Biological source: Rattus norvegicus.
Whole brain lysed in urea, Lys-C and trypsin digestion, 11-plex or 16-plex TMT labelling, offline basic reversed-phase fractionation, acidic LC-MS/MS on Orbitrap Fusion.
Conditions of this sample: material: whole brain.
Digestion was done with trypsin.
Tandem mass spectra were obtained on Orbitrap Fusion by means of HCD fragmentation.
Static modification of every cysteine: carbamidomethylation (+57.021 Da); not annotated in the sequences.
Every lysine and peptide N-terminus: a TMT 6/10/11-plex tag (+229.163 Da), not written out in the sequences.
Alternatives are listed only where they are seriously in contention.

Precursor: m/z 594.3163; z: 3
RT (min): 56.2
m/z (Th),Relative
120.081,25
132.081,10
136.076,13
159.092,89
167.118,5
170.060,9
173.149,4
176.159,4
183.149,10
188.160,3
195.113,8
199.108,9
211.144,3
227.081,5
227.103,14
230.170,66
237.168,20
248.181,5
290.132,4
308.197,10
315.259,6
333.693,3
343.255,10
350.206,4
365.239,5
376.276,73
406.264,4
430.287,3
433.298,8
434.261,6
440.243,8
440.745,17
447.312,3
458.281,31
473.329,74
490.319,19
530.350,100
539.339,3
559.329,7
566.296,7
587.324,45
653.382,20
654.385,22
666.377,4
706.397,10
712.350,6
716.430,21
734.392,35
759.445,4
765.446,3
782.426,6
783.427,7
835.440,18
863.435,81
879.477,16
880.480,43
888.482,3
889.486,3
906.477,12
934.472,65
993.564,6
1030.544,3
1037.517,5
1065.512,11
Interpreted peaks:
376.28: y1+
473.33: y2+
237.17: y2++
530.35: y3+
716.43: y4+
343.26: b1+
458.28: b2+
587.32: b3+
734.39: b4+
863.44: b5+
934.47: b6+
1065.51: b7+
350.21: y4-NH3++
315.26: a1+
430.29: a2+
559.33: a3+
706.40: a4+
835.44: a5+
906.48: a6+
1037.52: a7+
120.08: imm(F)
159.09: imm(W)
230.17: tag ion
Candidates, best first:
1. IDEFEAMWGPK, probability 0.99
Modifications: only the fixed ones | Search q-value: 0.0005 | Taxon: Rattus norvegicus | Residues whose order the peaks leave open: none